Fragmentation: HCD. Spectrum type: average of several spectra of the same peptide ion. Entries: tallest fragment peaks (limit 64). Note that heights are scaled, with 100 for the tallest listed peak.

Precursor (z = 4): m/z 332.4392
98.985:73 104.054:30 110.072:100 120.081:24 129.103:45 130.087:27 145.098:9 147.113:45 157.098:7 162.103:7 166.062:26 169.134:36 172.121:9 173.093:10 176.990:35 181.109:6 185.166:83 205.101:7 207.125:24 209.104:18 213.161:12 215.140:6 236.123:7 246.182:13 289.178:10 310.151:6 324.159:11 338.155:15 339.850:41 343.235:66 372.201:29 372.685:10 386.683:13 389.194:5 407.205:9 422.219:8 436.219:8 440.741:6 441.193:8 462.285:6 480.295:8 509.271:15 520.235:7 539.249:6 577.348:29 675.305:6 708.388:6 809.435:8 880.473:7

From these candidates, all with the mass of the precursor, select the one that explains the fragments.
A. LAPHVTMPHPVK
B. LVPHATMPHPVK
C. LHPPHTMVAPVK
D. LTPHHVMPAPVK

Choice B (LVPHATMPHPVK).

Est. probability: 0.99
Labelled peaks: 147.11 is y1, 246.18 is y2, 343.24 is y3, 172.12 is y3++, 480.30 is y4, 577.35 is y5, 289.18 is y5++, 708.39 is y6, 809.44 is y7, 880.47 is y8, 440.74 is y8++, 509.27 is y9++, 339.85 is y9+++, 372.20 is y10+++, 213.16 is b2, 129.10 is y1-H2O, 130.09 is y1-NH3, 462.29 is y4-H2O, 185.17 is a2, 145.10 is internal-AT-CO, 173.09 is internal-AT, 181.11 is internal-HA-CO, 209.10 is internal-HA, 310.15 is internal-HAT, 407.21 is internal-PHAT, 441.19 is internal-HATM, 104.05 is immonium M, 110.07 is immonium H